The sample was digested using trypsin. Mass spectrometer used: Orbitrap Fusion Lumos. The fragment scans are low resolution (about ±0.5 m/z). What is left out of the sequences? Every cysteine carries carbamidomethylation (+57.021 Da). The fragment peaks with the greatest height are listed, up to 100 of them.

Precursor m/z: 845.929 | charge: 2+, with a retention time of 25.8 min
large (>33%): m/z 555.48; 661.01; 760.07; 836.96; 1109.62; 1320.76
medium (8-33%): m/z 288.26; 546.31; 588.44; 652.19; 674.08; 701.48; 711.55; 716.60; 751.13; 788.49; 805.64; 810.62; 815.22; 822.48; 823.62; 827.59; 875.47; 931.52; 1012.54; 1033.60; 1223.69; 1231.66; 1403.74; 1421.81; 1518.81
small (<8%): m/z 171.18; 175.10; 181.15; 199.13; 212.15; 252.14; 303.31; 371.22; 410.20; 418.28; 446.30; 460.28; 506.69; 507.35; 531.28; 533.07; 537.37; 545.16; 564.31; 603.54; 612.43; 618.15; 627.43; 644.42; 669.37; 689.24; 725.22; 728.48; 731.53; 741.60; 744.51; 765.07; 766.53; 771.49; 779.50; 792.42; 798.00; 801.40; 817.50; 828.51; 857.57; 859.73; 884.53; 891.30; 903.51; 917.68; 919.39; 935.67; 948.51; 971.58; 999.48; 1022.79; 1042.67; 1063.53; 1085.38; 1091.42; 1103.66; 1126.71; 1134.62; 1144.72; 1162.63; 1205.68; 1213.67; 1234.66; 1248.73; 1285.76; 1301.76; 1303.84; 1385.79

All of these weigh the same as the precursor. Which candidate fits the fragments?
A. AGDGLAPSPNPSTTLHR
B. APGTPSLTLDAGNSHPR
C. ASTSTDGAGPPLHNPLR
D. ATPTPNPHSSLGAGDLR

D. b and y ions matched: 9 for A, 3 for B, 6 for C and 27 for D.

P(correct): 99%
Peak identities: {"175.10": "y1", "288.26": "y2", "460.28": "y4", "531.28": "y5", "588.44": "y6", "701.48": "y7", "788.49": "y8", "875.47": "y9", "1012.54": "y10", "1109.62": "y11", "555.48": "y11²⁺", "1223.69": "y12", "612.43": "y12²⁺", "1320.76": "y13", "661.01": "y13²⁺", "1421.81": "y14", "711.55": "y14²⁺", "1518.81": "y15", "760.07": "y15²⁺", "810.62": "y16²⁺", "371.22": "b4", "903.51": "b9", "1103.66": "b11", "1231.66": "b13", "1403.74": "b15", "771.49": "y8-NH3", "857.57": "y9-H2O", "546.31": "y11-H2O²⁺", "1205.68": "y12-H2O", "751.13": "y15-H2O²⁺", "252.14": "b3-H2O", "564.31": "b6-H2O", "1213.67": "b13-H2O", "1385.79": "b15-H2O", "836.96": "p-H2O²⁺"}